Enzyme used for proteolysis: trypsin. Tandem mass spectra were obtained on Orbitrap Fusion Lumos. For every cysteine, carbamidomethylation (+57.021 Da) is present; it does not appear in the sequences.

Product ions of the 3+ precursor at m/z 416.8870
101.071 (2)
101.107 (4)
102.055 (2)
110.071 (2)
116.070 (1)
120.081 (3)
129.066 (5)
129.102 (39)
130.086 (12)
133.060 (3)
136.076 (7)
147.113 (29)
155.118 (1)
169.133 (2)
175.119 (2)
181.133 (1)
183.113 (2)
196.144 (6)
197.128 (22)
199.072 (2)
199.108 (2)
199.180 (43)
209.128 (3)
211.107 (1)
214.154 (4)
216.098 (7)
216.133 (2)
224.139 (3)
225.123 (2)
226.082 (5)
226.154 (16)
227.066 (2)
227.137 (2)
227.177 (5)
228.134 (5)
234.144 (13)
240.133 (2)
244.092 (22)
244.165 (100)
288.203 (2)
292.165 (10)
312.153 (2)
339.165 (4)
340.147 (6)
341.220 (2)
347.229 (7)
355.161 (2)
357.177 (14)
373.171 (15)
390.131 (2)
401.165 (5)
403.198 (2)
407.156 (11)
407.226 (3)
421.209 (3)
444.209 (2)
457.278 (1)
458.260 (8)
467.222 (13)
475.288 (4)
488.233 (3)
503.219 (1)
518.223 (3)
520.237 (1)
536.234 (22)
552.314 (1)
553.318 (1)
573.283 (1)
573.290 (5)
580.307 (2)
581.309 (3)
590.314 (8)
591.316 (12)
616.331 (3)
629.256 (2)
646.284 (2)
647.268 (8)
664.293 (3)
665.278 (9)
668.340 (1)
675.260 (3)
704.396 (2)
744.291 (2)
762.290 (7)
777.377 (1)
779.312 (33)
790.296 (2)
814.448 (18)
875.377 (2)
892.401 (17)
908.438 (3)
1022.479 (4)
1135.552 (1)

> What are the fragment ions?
{"147.113": "y1", "244.165": "y2", "488.233": "y4", "616.331": "y5", "908.438": "y7", "1022.479": "y8", "1135.552": "y9", "227.177": "b2", "341.220": "b3", "129.102": "y1-H2O", "130.086": "y1-NH3", "226.154": "y2-H2O", "227.137": "y2-NH3", "199.180": "a2", "339.165": "int(INE-H2O)", "355.161": "int(KED-H2O)", "357.177": "int(INE)", "373.171": "int(KED)", "403.198": "int(EYK-H2O)", "407.156": "int(NEY)", "421.209": "int(EYK)", "520.237": "int(INEY)", "536.234": "int(YKED)", "101.107": "Imm-K", "102.055": "Imm-E", "136.076": "Imm-Y"}

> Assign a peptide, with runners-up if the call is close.
LINEYKEDPK, 99%